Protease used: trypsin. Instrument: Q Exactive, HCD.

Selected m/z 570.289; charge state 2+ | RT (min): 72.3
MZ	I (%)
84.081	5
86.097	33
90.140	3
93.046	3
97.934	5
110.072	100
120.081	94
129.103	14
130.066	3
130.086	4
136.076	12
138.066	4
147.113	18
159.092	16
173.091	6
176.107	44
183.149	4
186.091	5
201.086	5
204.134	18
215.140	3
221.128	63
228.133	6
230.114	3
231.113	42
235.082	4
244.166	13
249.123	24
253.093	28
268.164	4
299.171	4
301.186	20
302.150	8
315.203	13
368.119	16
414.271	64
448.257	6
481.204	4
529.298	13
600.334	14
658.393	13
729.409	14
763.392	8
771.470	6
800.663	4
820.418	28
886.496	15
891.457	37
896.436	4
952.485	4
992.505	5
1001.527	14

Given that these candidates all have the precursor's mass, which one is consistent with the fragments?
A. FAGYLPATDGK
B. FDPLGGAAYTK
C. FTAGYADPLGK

FTAGYADPLGK, listed as C. b and y ions matched: 3 for A, 2 for B and 10 for C.

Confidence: 0.99
Explained peaks:
84.081 → immonium K-NH3
86.097 → immonium L/I
120.081 → immonium F
129.103 → y1-H2O
130.086 → y1-NH3
136.076 → immonium Y
147.113 → y1
173.091 → internal TA
204.134 → y2
221.128 → a2
230.114 → internal TAG
231.113 → b2-H2O
249.123 → b2
268.164 → internal PLG
302.150 → b3-H2O
414.271 → y4
529.298 → y5
600.334 → y6
763.392 → y7
820.418 → y8
891.457 → y9
992.505 → y10